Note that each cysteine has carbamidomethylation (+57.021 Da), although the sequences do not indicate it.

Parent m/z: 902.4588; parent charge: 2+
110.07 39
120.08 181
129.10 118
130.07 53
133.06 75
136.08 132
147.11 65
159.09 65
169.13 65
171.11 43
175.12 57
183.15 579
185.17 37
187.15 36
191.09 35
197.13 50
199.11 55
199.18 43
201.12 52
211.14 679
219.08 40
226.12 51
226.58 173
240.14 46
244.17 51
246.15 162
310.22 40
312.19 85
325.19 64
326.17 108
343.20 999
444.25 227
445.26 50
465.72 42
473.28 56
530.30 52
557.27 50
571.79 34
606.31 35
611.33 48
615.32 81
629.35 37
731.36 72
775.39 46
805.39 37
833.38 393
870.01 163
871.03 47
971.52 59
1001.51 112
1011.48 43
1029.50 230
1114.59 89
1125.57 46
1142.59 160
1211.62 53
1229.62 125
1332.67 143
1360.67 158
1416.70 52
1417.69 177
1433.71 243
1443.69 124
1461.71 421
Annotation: y1 (133.06), y2 (246.15), y3 (343.20), y4 (444.25), y7 (775.39), y9 (971.52), b2 (171.11), b5 (557.27), b7 (833.38), b8²⁺ (465.72), b9 (1029.50), b10 (1142.59), b10²⁺ (571.79), b11 (1229.62), b11²⁺ (615.32), b12 (1360.67), b13 (1461.71), b13²⁺ (731.36), y3-H2O (325.19), y3-NH3 (326.17), b9-H2O (1011.48), b10-NH3 (1125.57), b11-H2O (1211.62), b11-H2O²⁺ (606.31), b13-H2O (1443.69), a7 (805.39), a9 (1001.51), a10 (1114.59), a12 (1332.67), a13 (1433.71), int PV-CO (169.13), int PL-CO (183.15), int SM-CO (191.09), int PV (197.13), int TP (199.11), int LS (201.12), int PL (211.14), int SM (219.08), int PVL (310.22), int TPL (312.19), immonium F (120.08)
Leading candidate: GIDRDFEPVLSMTPLN
Confidence in the match: very strong
Not ruled out: n/a
Mods: none
Chemical formula: C79H126N20O26S
Theoretical neutral mass: 1802.8873 Da
Error: +8.7 ppm
Bond coverage: 11 of 15
Protein: Photosystem II CP43 reaction center protein (psbC, P56778)
Protein positions: 458-473
Precursor neutral mass: 1802.903 Da

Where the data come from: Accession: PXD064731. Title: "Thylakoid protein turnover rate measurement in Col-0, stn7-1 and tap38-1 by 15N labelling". Species of origin: Arabidopsis thaliana. The sample: strain: Col-0; genotype: wild type; treatment: 15N metabolic labelling. Digest: trypsin. MS2 spectra: HCD, acquired on Orbitrap Exploris 240.